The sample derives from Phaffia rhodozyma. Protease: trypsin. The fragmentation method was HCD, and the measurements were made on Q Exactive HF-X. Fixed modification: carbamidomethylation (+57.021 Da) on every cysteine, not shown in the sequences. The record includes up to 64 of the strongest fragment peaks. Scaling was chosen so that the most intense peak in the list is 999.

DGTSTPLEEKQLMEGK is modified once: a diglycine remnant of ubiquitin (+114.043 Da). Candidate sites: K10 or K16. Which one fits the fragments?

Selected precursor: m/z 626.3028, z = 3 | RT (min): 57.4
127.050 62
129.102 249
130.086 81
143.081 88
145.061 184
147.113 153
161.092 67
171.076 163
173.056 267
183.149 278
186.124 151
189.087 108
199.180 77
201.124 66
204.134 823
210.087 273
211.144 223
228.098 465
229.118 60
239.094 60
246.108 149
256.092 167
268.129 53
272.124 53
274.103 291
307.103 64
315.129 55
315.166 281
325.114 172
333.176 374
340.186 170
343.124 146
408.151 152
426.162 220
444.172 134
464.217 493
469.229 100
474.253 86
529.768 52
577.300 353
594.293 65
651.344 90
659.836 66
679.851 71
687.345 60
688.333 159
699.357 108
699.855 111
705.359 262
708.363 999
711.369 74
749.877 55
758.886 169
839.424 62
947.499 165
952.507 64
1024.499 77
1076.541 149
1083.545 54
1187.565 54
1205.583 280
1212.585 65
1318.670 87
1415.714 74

K10 accounts for y2 at 204.134, y3 at 333.176 and y4 at 464.217, which K16 cannot do. The modified site is K10, giving DGTSTPLEEK[GG]QLMEGK.

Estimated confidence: 99%
Explained peaks: 129.102 y1-H2O; 130.086 y1-NH3; 145.061 a2; 147.113 y1; 161.092 int TS-CO; 171.076 int TS-H2O; 173.056 b2; 183.149 int PL-CO; 186.124 y2-H2O; 189.087 int TS; 204.134 y2; 211.144 int PL; 246.108 a3; 256.092 b3-H2O; 274.103 b3; 315.166 y3-H2O; 333.176 y3; 340.186 int PLE; 343.124 b4-H2O; 444.172 b5-H2O; 464.217 y4; 469.229 int PLEE; 474.253 y7++; 529.768 y8-H2O++; 577.300 y5; 594.293 y9-H2O++; 659.836 y10++; 687.345 y6-H2O; 688.333 y6-NH3; 699.357 y11-H2O++; 699.855 y11-NH3++; 705.359 y6; 708.363 y11++; 711.369 int PLEEK[GG]; 749.877 y12-H2O++; 758.886 y12++; 839.424 int PLEEK[GG]Q; 947.499 y7; 1076.541 y8; 1187.565 y9-H2O; 1205.583 y9; 1318.670 y10; 1415.714 y11